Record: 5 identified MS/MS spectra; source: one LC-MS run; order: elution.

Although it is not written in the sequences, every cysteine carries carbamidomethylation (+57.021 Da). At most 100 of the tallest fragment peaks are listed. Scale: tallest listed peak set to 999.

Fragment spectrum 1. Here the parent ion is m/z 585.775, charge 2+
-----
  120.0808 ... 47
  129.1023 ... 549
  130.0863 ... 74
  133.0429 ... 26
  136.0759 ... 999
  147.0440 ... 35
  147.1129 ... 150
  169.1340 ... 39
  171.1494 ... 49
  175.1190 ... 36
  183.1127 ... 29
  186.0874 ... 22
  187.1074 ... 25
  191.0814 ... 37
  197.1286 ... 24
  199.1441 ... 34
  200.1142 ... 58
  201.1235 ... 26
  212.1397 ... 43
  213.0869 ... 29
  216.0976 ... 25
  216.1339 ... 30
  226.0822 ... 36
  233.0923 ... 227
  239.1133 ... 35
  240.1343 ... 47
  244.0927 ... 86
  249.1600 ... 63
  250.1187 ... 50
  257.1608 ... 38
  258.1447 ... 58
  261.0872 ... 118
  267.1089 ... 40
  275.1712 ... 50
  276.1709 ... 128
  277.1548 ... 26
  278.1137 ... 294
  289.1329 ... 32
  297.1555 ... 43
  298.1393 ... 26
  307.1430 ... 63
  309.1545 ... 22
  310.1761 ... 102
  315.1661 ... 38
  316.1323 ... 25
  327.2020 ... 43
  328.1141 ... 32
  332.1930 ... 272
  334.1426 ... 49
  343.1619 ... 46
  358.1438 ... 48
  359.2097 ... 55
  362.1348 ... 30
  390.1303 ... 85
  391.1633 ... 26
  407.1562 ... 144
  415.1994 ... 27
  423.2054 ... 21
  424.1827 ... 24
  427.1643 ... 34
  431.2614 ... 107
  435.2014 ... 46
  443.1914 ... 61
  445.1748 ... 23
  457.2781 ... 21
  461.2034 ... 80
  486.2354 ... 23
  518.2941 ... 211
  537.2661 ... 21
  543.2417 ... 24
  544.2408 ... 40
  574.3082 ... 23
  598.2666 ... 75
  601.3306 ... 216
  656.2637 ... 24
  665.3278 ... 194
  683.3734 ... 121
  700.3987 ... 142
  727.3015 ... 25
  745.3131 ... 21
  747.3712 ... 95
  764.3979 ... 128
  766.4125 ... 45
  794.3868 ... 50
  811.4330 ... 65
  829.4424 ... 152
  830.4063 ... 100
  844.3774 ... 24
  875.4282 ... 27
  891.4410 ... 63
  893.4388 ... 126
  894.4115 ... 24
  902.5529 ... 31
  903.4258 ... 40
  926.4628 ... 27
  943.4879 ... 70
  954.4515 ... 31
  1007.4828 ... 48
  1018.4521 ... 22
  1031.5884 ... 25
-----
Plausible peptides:
#1 YNEVM(+15.99)SVGQK | confident, 99%
Protein: Pyruvate dehydrogenase phosphatase regulatory subunit, mitochondrial (PDPR, Q8NCN5)
Residues: 690-699
Matched peaks: {"y(1)-H2O": 129.1023, "y(1)-NH3": 130.0863, "imm Y": 136.0759, "y(1)": 147.1129, "int GQ": 186.0874, "int SV": 187.1074, "int NE-CO": 216.0976, "int NE-H2O": 226.0822, "int NE": 244.0927, "a(2)": 250.1187, "y(2)-H2O": 257.1608, "y(2)-NH3": 258.1447, "b(2)-NH3": 261.0872, "y(2)": 275.1712, "b(2)": 278.1137, "y(3)-NH3": 315.1661, "int VM(+15.99)S-H2O": 316.1323, "y(3)": 332.1930, "int VM(+15.99)S": 334.1426, "int NEV": 343.1619, "b(3)-NH3": 390.1303, "int M(+15.99)SVG": 391.1633, "b(3)": 407.1562, "y(4)": 431.2614, "y(5)": 518.2941, "y(6)-CH4SO": 601.3306, "y(6)": 665.3278, "y(7)-CH4SO": 700.3987, "y(7)-NH3": 747.3712, "y(7)": 764.3979, "y(8)-CH4SO": 829.4424, "y(8)-H2O": 875.4282, "y(8)": 893.4388, "y(9)-CH4SO": 943.4879, "y(9)": 1007.4828}

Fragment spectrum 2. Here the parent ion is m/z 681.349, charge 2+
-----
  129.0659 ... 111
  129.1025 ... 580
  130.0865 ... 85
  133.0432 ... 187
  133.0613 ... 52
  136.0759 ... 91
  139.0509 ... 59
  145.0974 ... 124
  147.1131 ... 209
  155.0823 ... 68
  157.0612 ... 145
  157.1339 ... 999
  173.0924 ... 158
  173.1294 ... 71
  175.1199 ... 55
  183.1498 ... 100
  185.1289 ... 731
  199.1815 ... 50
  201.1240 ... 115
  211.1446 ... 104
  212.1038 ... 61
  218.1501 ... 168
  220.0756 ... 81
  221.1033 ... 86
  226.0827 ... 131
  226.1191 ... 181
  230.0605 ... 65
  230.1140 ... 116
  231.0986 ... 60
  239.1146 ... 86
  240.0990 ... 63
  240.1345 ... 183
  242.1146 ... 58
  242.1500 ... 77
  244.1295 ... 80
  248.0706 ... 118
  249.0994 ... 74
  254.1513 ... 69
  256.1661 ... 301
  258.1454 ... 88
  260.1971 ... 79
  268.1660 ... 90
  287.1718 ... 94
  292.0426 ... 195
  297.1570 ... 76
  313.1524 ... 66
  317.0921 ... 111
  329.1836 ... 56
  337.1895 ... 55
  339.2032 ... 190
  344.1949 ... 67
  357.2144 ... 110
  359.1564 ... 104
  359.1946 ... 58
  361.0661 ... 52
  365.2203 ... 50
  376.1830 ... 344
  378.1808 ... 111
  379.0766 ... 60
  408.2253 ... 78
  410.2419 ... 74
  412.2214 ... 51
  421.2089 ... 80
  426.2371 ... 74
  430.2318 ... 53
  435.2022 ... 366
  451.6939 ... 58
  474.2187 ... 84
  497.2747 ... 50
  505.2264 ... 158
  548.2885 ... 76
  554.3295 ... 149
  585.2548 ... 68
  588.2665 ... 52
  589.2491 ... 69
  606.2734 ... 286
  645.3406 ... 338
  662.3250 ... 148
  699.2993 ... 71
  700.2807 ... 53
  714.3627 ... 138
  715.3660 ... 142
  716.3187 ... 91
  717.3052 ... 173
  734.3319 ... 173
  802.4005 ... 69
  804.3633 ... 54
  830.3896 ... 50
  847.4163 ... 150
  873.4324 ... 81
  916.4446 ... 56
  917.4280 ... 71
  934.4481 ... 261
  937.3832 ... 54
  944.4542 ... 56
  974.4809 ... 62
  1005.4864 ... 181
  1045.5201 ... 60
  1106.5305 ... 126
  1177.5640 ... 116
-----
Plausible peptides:
#1 ALATASLQTEKDN | confident, 99%
Protein: GA-binding protein alpha chain (GABPA, Q06546)
Residues: 442-454
Matched peaks: {"y(1)": 133.0613, "a(2)": 157.1339, "b(2)": 185.1289, "int ATA-H2O": 226.1191, "int ATA": 244.1295, "b(3)": 256.1661, "int SLQ": 329.1836, "b(4)-H2O": 339.2032, "b(4)": 357.2144, "y(3)-NH3": 359.1564, "int TEK": 359.1946, "y(3)": 376.1830, "b(5)-H2O": 410.2419, "int SLQT": 430.2318, "int TEKD": 474.2187, "b(6)-H2O": 497.2747, "y(4)": 505.2264, "y(5)-H2O": 588.2665, "y(5)-NH3": 589.2491, "y(5)": 606.2734, "y(6)-H2O": 716.3187, "y(6)-NH3": 717.3052, "y(6)": 734.3319, "y(7)-NH3": 830.3896, "y(7)": 847.4163, "y(8)-H2O": 916.4446, "y(8)-NH3": 917.4280, "y(8)": 934.4481, "y(9)": 1005.4864, "y(10)": 1106.5305, "y(11)": 1177.5640}

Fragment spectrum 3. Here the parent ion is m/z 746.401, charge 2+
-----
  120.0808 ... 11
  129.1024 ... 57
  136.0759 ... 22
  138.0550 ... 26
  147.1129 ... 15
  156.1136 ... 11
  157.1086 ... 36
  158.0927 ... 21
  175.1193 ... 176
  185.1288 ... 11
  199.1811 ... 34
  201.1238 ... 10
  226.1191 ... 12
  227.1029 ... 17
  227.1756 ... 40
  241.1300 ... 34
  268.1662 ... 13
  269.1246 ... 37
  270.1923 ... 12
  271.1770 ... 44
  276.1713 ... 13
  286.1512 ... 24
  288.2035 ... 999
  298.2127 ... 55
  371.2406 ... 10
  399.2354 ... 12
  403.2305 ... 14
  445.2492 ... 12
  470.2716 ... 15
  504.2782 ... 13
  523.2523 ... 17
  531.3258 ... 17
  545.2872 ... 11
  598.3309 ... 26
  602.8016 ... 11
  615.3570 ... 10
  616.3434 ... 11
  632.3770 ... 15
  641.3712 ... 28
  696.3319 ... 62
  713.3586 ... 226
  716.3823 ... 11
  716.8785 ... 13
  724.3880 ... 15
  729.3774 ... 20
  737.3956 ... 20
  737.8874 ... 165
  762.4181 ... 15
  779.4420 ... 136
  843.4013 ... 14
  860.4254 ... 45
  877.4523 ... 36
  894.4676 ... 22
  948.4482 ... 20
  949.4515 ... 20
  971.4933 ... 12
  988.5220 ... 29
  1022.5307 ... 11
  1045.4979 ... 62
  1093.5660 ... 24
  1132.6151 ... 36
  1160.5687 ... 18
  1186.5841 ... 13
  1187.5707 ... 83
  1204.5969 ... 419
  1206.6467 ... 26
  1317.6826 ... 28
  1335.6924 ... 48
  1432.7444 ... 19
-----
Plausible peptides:
#1 REIAQDFKTDLR | confident, 99%
Matched peaks: {"imm F": 120.0808, "y(1)-H2O": 157.1086, "y(1)-NH3": 158.0927, "y(1)": 175.1193, "int IA": 185.1288, "b(2)-NH3": 269.1246, "y(2)-H2O": 270.1923, "y(2)-NH3": 271.1770, "int FK": 276.1713, "b(2)": 286.1512, "y(2)": 288.2035, "a(3)": 371.2406, "b(3)": 399.2354, "y(3)": 403.2305, "b(4)": 470.2716, "y(4)": 504.2782, "b(9)++": 545.2872, "b(5)": 598.3309, "b(10)++": 602.8016, "y(5)": 632.3770, "b(6)-NH3": 696.3319, "b(6)": 713.3586, "p-H2O++": 737.3956, "p-NH3++": 737.8874, "y(6)-NH3": 762.4181, "y(6)": 779.4420, "b(7)-NH3": 843.4013, "b(7)": 860.4254, "y(7)": 894.4676, "b(8)-NH3": 971.4933, "b(8)": 988.5220, "y(8)": 1022.5307, "y(9)": 1093.5660, "b(10)-H2O": 1186.5841, "b(10)-NH3": 1187.5707, "b(10)": 1204.5969, "y(10)": 1206.6467, "b(11)": 1317.6826, "y(11)": 1335.6924}

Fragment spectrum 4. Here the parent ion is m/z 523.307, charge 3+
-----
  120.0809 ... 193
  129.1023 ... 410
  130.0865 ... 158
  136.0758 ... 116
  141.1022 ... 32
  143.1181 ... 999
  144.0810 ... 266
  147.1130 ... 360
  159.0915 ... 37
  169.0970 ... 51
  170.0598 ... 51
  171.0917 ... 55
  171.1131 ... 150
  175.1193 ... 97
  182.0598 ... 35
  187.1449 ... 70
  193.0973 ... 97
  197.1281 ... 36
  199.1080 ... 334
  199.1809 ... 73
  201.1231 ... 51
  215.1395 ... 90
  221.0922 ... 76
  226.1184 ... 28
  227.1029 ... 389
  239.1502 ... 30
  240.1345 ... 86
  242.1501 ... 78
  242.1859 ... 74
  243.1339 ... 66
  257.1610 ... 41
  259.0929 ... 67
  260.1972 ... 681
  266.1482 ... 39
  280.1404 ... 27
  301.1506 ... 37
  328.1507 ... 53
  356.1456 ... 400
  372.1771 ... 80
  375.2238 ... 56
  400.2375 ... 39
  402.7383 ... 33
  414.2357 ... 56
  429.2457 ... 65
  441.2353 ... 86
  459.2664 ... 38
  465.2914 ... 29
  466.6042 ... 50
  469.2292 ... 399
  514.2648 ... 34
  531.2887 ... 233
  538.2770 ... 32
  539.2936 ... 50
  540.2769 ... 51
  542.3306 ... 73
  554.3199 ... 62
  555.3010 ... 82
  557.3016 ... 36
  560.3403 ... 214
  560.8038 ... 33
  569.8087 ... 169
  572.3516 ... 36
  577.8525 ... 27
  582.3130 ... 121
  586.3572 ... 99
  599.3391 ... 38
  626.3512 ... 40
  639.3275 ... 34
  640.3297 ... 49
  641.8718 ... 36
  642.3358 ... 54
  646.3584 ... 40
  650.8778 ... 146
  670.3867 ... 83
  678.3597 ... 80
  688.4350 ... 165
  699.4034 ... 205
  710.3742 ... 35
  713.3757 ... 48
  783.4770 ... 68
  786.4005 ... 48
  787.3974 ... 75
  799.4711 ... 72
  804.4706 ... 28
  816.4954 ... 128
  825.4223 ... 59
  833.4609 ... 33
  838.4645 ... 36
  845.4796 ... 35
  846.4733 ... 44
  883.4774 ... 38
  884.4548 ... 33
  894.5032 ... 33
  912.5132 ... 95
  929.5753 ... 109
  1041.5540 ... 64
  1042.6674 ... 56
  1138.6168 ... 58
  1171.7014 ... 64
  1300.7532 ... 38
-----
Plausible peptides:
#1 GLPEELIQKGKDIK | confident, 99%
Protein: Fatty acid-binding protein, liver (FABP1, P07148)
Residues: 23-36
Matched peaks: {"y(1)-H2O": 129.1023, "y(1)-NH3": 130.0865, "a(2)": 143.1181, "y(1)": 147.1130, "b(2)": 171.1131, "y(2)-H2O": 242.1859, "y(2)": 260.1972, "int GKD": 301.1506, "int PEE": 356.1456, "int EEL": 372.1771, "y(3)": 375.2238, "y(7)-NH3++": 400.2375, "int GKDI": 414.2357, "int KGKD": 429.2457, "y(8)++": 465.2914, "y(12)+++": 466.6042, "int LPEE": 469.2292, "y(5)-H2O": 542.3306, "y(5)": 560.3403, "int PEELI": 582.3130, "y(10)++": 586.3572, "y(11)-H2O++": 641.8718, "y(11)++": 650.8778, "y(6)": 688.4350, "y(12)++": 699.4034, "int PEELIQ": 710.3742, "y(7)-NH3": 799.4711, "y(7)": 816.4954, "y(8)": 929.5753, "y(9)": 1042.6674, "y(10)": 1171.7014, "y(11)": 1300.7532}

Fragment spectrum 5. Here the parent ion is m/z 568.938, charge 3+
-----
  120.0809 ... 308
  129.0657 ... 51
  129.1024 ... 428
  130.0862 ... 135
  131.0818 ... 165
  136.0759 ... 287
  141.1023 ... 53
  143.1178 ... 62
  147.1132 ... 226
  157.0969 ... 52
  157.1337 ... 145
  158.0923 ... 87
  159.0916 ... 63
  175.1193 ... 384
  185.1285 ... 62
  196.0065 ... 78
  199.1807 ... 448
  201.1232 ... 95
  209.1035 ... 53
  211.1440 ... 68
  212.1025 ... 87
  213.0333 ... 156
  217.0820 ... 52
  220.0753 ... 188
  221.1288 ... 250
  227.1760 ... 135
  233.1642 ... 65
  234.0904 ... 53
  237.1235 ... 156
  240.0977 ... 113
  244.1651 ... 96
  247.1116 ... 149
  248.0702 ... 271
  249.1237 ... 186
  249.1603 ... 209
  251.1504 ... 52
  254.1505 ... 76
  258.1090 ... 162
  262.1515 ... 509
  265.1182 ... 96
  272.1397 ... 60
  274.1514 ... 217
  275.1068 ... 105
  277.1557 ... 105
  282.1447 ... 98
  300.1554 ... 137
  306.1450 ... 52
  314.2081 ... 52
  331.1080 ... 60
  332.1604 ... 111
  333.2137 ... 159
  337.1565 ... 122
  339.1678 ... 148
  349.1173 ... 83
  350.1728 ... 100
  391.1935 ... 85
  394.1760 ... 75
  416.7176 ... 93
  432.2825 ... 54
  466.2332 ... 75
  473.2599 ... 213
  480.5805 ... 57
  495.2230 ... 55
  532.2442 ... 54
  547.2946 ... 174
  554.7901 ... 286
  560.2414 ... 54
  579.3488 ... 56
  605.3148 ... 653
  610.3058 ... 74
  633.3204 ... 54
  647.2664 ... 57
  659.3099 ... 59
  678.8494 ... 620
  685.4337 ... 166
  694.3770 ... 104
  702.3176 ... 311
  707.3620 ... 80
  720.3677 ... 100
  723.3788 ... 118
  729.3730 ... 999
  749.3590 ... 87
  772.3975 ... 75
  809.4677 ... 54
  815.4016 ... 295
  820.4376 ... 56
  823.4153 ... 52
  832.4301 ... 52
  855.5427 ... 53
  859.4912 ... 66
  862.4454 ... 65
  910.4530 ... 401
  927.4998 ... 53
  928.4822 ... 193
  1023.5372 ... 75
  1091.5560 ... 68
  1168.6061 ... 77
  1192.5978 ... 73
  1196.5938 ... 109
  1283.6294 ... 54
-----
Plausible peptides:
#1 SCTFTYLLGDRESR | confident, 99%
Protein: Persulfide dioxygenase ETHE1, mitochondrial (ETHE1, O95571)
Residues: 33-46
Matched peaks: {"imm F": 120.0809, "imm Y": 136.0759, "y(1)-NH3": 158.0923, "y(1)": 175.1193, "int ES": 217.0820, "a(2)": 220.0753, "int TF-CO": 221.1288, "int TY-CO": 237.1235, "b(2)": 248.0702, "int TF": 249.1237, "int YL-CO": 249.1603, "y(2)": 262.1515, "int TY": 265.1182, "y(4)++": 274.1514, "int YL": 277.1557, "b(3)-H2O": 331.1080, "int TFT-H2O": 332.1604, "b(3)": 349.1173, "int TFT": 350.1728, "y(3)": 391.1935, "y(7)++": 416.7176, "y(8)++": 473.2599, "y(4)": 547.2946, "y(9)++": 554.7901, "y(10)++": 605.3148, "y(11)++": 678.8494, "y(6)-NH3": 702.3176, "y(12)-H2O++": 720.3677, "y(12)++": 729.3730, "y(7)-NH3": 815.4016, "y(7)": 832.4301, "y(8)-H2O": 927.4998, "y(8)-NH3": 928.4822, "y(9)-NH3": 1091.5560, "y(10)-NH3": 1192.5978}
Probable second peptide in the scan: LLSEDFVSVK, 2+, precursor 568.81. Ions: y(1) 147.1132, b(2) 227.1760, b(3) 314.2081, y(3) 333.2137, y(4) 432.2825, y(5) 579.3488, y(6) 694.3770, y(7) 823.4153, y(8) 910.4530, y(9) 1023.5372

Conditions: The sample analysed here came from Homo sapiens. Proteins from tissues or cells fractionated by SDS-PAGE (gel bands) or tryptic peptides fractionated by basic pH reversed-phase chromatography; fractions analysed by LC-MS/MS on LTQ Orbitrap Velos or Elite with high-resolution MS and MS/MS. Recorded for this sample: clinical group: histologically normal; time: fetal; material: liver; extract: basic reversed-phase peptide fractionation; method: basic reversed-phase fractionation, LTQ Orbitrap Elite; fraction: 20. Peptides were fragmented with HCD.